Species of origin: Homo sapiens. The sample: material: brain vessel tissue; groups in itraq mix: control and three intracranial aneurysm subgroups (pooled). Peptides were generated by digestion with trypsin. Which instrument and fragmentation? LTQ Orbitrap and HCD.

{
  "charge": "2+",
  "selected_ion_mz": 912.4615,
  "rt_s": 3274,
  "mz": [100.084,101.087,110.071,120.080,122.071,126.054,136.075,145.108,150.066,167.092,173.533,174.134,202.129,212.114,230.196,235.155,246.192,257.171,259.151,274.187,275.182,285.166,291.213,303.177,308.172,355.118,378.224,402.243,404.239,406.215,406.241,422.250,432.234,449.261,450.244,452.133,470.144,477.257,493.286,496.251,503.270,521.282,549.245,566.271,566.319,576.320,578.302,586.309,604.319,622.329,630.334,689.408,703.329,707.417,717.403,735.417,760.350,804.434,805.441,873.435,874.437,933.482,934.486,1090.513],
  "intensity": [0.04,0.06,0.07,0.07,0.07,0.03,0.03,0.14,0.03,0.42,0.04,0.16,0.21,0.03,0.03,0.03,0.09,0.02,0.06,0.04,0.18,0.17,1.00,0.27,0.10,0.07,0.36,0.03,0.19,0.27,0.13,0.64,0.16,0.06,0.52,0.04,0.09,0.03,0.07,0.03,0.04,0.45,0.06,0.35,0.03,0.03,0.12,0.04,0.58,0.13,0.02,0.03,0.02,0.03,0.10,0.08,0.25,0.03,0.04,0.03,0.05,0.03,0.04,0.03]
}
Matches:
- (itraq4)-GTFATLSELH(cam)C(cam)DK(itraq4) | 75%
Fragment assignments: 291.213 [y1], 406.241 [y2], 566.271 [y3], 760.350 [y4], 873.435 [y5], 202.129 [b1], 303.177 [b2], 450.244 [b3], 521.282 [b4], 622.329 [b5], 735.417 [b6], 274.187 [y1-NH3], 549.245 [y3-NH3], 285.166 [b2-H2O], 432.234 [b3-H2O], 503.270 [b4-H2O], 604.319 [b5-H2O], 717.403 [b6-H2O], 804.434 [b7-H2O], 933.482 [b8-H2O], 174.134 [a1], 275.182 [a2], 422.250 [a3], 493.286 [a4], 707.417 [a6], 308.172 [int(LH(cam))], 355.118 [int(H(cam)C(cam))], 470.144 [int(H(cam)C(cam)D)], 110.071 [immonium H], 120.080 [immonium F], 145.108 [whole tag]